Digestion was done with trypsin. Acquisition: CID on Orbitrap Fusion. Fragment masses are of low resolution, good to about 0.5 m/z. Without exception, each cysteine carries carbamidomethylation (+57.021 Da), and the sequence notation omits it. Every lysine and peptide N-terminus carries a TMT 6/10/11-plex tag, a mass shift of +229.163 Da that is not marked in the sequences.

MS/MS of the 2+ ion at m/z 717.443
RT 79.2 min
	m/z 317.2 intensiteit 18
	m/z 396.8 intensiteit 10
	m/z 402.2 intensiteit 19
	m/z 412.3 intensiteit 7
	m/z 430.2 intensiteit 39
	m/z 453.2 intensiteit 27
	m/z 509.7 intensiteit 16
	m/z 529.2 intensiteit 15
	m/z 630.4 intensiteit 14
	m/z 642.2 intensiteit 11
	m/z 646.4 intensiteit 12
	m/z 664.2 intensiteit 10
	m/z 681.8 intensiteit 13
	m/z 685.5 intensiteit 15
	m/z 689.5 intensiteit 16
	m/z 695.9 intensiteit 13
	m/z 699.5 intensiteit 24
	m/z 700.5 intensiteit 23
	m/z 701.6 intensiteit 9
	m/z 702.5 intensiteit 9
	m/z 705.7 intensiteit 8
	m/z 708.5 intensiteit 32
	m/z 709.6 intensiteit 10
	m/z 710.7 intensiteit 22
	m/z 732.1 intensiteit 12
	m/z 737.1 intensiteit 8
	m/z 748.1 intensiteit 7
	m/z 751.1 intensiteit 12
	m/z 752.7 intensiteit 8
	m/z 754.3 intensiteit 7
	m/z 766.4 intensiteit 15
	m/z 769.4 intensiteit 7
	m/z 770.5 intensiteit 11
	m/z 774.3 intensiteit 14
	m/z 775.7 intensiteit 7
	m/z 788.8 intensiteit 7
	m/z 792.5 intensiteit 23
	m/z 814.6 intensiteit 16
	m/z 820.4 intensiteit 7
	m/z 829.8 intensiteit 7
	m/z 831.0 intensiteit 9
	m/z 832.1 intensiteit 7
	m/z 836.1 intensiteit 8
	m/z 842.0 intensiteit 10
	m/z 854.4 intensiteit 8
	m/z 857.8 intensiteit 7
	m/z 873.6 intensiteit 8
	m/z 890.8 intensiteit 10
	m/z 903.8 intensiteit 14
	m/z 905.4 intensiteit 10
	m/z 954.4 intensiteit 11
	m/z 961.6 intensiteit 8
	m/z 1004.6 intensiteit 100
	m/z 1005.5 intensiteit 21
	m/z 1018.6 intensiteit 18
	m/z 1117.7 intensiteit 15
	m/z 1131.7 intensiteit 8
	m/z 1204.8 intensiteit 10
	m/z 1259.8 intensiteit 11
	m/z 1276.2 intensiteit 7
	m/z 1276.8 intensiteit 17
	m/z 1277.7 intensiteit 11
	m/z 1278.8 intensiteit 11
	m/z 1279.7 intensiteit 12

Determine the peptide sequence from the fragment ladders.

In neutral form, the 2+ precursor at m/z 717.443 has a mass of 1432.871 Da.

y series, read from the C-terminus, starting from water plus a proton (19.018):
y(n) 529.2: +510.2 = an open gap
y(n) 770.5: +241.3 = a mass that would fit L/I + Q
y(n) 1004.6: +234.1 = a mass that would fit A + Y, or F + S, or H + P, or M(+15.99) + S
y(n) 1117.7: +113.1 = L/I
Subtracting the last y ion from MH+: 316.2 = S with the terminal +229.16

b ions, from the N-terminus, starting at a proton (1.007):
b1 317.2: +316.2 = S with the terminal +229.16
b2 430.2: +113.0 = L/I
b4 664.2: +234.0 = a mass that would fit A + Y, or F + S, or H + P, or M(+15.99) + S
b5 792.5: +128.3 = Q
b6 905.4: +112.9 = L/I
b7 1018.6: +113.2 = L/I
b8 1131.7: +113.1 = L/I
b9 1259.8: +128.1 = Q
(MH+ - H2O) less the final b ion: 156.1 = R

From these steps alone: SL<gap 234.0>QLLLQR. Any L could be I.

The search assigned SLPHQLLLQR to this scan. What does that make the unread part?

234.0: PH, 234.112 by calculation
Whole peptide: calculated 1432.872 Da, measured 1432.871.

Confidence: secure, 99%
Peak annotations:
y4	529.2
y6	770.5
y8	1004.6
y9	1117.7
b1	317.2
b2	430.2
b4	664.2
b5	792.5
b5 2+	396.8
b6	905.4
b7	1018.6
b8	1131.7
b9	1259.8
b2-H2O	412.3
b4-H2O	646.4
a2	402.2
precursor-H2O 2+	708.5
y8 M+1	1005.5